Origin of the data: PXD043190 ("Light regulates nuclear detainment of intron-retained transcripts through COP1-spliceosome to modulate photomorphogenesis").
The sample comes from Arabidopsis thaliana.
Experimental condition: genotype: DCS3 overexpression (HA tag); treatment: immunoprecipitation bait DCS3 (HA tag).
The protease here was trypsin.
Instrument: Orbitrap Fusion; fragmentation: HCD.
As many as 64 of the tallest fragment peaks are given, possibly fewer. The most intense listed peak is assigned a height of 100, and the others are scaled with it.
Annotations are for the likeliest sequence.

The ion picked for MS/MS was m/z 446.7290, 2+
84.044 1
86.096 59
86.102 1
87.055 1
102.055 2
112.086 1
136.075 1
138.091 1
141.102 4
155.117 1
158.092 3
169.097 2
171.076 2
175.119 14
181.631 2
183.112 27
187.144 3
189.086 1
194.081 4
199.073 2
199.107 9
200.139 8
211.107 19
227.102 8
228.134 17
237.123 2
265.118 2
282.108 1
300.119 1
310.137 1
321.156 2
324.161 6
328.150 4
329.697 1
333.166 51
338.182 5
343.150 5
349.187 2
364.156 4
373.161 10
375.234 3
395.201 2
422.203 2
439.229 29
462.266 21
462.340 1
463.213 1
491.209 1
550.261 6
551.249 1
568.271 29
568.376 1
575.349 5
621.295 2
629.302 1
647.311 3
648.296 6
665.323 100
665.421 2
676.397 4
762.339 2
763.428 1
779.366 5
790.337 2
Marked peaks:
175.119 y1 +R
338.182 y2 +Y
439.229 y3 +T
568.271 y4 +E
665.323 y5 +P
333.166 y5(2+)
779.366 y6 +N
228.134 b2 +LN
158.092 y1-17
321.156 y2-17
422.203 y3-17
550.261 y4-18
551.249 y4-17
647.311 y5-18
648.296 y5-17
324.161 y5-18(2+)
762.339 y6-17
211.107 b2-17
200.139 a2
199.107 int. PE-28
227.102 int. PE
237.123 int. TY-28
265.118 int. TY
310.137 int. PET-18
328.150 int. PET
84.044 Imm-E-18
86.096 Imm-L/I
87.055 Imm-N
102.055 Imm-E
112.086 Imm-R-17
136.075 Imm-Y
Top candidate: LNPETYR - 0.99
Modified residues: none | Elemental formula: C39H61N11O13 | Explained intensity: 77% | Cleavages seen: 6 of 6
Another precursor seems to contribute: ESTISSLR, charge 2, m/z 446.74; its peaks: y3 375.234, y4 462.266, y5 575.349, y6 676.397, y7 763.428